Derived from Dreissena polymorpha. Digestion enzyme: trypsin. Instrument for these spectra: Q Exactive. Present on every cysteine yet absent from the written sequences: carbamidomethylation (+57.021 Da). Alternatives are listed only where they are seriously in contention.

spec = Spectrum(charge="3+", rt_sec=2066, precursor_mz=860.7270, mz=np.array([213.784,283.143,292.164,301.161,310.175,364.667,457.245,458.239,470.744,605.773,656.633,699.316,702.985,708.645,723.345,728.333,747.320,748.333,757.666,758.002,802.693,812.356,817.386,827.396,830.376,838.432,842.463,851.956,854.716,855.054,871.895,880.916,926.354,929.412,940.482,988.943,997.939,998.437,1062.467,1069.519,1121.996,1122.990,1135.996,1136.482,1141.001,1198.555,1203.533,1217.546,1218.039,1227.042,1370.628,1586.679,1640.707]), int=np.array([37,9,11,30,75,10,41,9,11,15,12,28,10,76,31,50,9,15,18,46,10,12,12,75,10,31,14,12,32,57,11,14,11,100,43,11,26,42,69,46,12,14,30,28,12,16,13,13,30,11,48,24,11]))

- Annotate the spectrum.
  y2 +YK at 310.175, y3 +F at 457.245, y5 +HE at 723.345, y9++ at 605.773, y13 at 1640.707, b3 +SGR at 301.161, b7 at 728.333, b7++ at 364.667, b8 +V at 827.396, b9 +L at 940.482, b9++ at 470.744, b10 +E at 1069.519, b11 +E at 1198.555, b13 +GD at 1370.628, b15 +TD at 1586.679, b16++ +R at 871.895, b17++ +D at 929.412, b18++ +H at 997.939, b19++ +E at 1062.467, b20++ +F at 1135.996, b21++ +Y at 1217.546, y2-H2O at 292.164, y12-H2O++ at 747.320, b18-H2O++ at 988.943, prec-H2O+++ at 854.716, prec-NH3+++ at 855.054, b18++ isotope at 998.437, b21++ isotope at 1218.039

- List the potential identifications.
  SGRPNSEVLEEGDTDRDHEFYK
Certainty: 99%

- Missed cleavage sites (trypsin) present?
  The peptide has 1, after R16.

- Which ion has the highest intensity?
  The signal at m/z 929.412 corresponds to b17++, namely the first 17 residues (SGRPNSEVLEEGDTDRD), charge 2+.

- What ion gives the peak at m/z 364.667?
  m/z 364.667 is labelled b7++, which refers to the first 7 residues (SGRPNSE), charge 2+.